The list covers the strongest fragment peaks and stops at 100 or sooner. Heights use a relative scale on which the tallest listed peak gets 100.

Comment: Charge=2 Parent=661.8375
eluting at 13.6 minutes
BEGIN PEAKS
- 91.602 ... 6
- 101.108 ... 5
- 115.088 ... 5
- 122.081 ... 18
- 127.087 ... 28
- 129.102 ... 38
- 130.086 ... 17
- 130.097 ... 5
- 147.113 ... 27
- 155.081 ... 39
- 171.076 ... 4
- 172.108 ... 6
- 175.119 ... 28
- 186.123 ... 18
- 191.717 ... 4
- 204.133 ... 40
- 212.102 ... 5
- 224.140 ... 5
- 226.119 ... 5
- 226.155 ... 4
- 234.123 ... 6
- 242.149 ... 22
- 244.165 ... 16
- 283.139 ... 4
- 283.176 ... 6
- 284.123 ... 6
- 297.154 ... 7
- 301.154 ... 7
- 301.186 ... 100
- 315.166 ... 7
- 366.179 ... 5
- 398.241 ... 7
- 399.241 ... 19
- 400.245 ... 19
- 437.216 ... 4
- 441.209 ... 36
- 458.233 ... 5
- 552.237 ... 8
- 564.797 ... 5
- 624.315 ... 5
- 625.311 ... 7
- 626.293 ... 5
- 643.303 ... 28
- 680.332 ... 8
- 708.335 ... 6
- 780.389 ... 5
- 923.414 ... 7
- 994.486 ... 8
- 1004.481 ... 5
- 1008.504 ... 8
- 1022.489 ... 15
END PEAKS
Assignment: KGEPGGPGADGVPGK 99%
Chemical formula: C56H91N17O20 | Error: -1.6 ppm | Intensity explained: 50% | Source protein: Collagen alpha-1(III) chain (COL3A1, P02461) | Position in protein: 743-757
Explained peaks: a1 at 101.11 | y1-H2O at 129.10 | y1-NH3 at 130.09 | y1 at 147.11 | b2 at 186.12 | y2 at 204.13 | int PGG at 212.10 | int PGA at 226.12 | int GPGA at 283.14 | y3-H2O at 283.18 | int GEP at 284.12 | b3-H2O at 297.15 | y3 at 301.19 | b3 at 315.17 | int PGGPG at 366.18 | int PGGPGA at 437.22 | b8 at 680.33 | y9-NH3 at 780.39 | b11 at 923.41 | a12 at 994.49 | b12-H2O at 1004.48 | y12 at 1008.50 | b12 at 1022.49

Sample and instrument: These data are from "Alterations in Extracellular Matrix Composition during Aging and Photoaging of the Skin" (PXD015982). Taxon: Homo sapiens. Recorded for this sample: material: skin, forearm (sun-exposed); extract: insoluble ECM fraction (CNBr digest). The proteins underwent trypsin digestion. Run on LTQ Orbitrap Velos.